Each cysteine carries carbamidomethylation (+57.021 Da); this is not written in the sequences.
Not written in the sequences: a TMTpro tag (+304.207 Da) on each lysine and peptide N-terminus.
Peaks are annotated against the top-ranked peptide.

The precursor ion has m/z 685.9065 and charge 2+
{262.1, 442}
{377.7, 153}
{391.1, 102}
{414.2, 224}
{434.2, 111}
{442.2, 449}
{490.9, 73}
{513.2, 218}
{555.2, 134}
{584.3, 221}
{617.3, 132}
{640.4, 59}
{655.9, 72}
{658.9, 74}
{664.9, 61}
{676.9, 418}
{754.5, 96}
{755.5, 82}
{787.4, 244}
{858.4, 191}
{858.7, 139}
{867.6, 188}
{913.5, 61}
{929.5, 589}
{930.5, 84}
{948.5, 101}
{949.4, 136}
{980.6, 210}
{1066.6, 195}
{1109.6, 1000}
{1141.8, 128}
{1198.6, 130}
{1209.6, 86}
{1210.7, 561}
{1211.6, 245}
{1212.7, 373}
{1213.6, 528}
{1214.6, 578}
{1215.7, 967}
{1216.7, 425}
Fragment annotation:
| m/z | ion |
|---|---|
| 262.1 | y2 +SR |
| 391.1 | y3 +E |
| 617.3 | y5 +LI |
| 787.4 | y7 +GL |
| 858.4 | y8 +A |
| 929.5 | y9 +A |
| 442.2 | b1 +H |
| 513.2 | b2 +A |
| 584.3 | b3 +A |
| 754.5 | b5 +GL |
| 377.7 | b5++ |
| 867.6 | b6 +L |
| 434.2 | b6++ |
| 980.6 | b7 +I |
| 490.9 | b7++ |
| 1109.6 | b8 +E |
| 414.2 | a1 |
| 676.9 | prec-H2O++ |
| 930.5 | y9 iso1 |
Assignment: HAAGLLIESR [99%]
Modified residues: only the fixed ones | Molecular formula: C54[13C]7H104N16[15N]2O17 | Precursor error: -1.3 ppm | Backbone bonds with an ion: 7 of 9 | Source protein: Putative carboxypeptidase (KY5_7109, A0A291QKS6) | Residues: 274-283 | Precursor neutral mass: 1369.798 Da | Order not fixed by the main ion series: G4-L5, S9-R10

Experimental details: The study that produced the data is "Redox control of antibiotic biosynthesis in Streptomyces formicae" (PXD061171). Sample origin: Streptomyces formicae. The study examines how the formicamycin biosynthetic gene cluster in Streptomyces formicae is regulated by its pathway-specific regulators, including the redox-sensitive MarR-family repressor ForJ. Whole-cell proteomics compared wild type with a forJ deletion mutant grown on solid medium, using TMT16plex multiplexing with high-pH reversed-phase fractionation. The protease here was trypsin. Acquisition: CID on Orbitrap Eclipse. Low-resolution MS/MS; allow 0.5 m/z on fragment masses.